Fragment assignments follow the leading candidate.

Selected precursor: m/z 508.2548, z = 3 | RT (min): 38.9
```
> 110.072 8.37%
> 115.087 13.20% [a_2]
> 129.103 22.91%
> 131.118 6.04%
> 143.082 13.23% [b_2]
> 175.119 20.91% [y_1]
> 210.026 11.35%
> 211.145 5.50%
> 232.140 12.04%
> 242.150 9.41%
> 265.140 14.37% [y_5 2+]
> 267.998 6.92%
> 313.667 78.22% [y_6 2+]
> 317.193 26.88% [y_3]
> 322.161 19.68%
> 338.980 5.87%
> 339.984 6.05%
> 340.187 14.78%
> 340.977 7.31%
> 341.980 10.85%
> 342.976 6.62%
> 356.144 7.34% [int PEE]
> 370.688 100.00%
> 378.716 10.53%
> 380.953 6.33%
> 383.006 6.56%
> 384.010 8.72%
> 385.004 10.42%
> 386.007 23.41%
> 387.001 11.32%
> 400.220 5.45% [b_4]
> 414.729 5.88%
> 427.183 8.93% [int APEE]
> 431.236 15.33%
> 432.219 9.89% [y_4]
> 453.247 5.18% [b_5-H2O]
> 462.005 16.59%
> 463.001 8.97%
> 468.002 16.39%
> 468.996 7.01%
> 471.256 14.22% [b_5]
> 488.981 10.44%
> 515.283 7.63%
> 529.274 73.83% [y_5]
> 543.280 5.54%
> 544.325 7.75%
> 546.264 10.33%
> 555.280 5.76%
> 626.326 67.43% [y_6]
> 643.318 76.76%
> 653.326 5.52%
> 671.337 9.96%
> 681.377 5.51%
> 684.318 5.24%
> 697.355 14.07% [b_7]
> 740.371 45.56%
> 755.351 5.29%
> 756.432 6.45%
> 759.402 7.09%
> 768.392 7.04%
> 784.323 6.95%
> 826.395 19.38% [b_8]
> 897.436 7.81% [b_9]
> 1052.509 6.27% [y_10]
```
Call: AAEKAPEEAPPDAAR 99%
Modified residues: none; Chemical formula: C64H103N19O24; Error: +0.2 ppm; Explained intensity: 39%; Protein's organism: Mus musculus; Observed mass: 1521.743 Da

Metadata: Source species: Mus musculus. Conditions of this sample: material: embryonic stem cells; genotype: Usp7 knockout; treatment: anti-USP7 immunoprecipitation; extract: USP7 immunoprecipitate. The proteins underwent trypsin digestion. The instrument used was Q Exactive Plus.